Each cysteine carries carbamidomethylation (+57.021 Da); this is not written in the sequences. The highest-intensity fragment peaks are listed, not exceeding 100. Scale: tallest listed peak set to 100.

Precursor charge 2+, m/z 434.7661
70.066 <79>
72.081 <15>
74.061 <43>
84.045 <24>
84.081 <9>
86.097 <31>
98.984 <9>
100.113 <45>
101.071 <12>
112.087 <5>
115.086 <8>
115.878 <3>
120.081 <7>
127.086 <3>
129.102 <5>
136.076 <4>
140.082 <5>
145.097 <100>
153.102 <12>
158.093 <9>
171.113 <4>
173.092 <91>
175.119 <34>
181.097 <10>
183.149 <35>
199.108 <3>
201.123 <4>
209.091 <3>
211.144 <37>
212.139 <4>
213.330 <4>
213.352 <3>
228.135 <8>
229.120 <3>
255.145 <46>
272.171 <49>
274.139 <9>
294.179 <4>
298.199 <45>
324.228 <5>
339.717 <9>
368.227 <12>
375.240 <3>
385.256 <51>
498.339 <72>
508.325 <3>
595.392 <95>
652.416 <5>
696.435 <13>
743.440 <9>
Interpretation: TATPLLPR, confident
Monoisotopic mass: 867.5178 Da | Precursor error: -0.2 ppm | Share of listed intensity explained: 81% | Bonds covered: 6 of 7 | Order not fixed by the main ion series: T1-A2
Annotated peaks:
m/z 70.066: P immonium
m/z 74.061: a1
m/z 86.097: L/I immonium
m/z 112.087: R-NH3 immonium
m/z 145.097: a2
m/z 158.093: y1-NH3
m/z 171.113: internal-TP-CO
m/z 173.092: b2
m/z 175.119: y1
m/z 181.097: internal-TP-H2O
m/z 183.149: internal-PL-CO
m/z 199.108: internal-TP
m/z 211.144: internal-PL
m/z 255.145: y2-NH3
m/z 272.171: y2
m/z 274.139: b3
m/z 298.199: y5^2+
m/z 324.228: internal-PLL
m/z 339.717: y6-H2O^2+
m/z 368.227: y3-NH3
m/z 375.240: y7-H2O^2+
m/z 385.256: y3
m/z 498.339: y4
m/z 595.392: y5
m/z 696.435: y6

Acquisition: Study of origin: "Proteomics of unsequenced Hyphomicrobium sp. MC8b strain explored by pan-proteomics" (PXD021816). Source organism: Hyphomicrobium sp. MC8b. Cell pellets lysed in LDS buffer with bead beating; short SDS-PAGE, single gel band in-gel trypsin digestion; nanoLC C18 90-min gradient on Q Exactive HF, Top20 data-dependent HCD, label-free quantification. Sample conditions: strain: MC8b; material: cells; medium: mineral minimal medium; time: exponential phase; genome: PRJEB40967. Proteins were cut into peptides with trypsin. These spectra were measured on Q Exactive HF.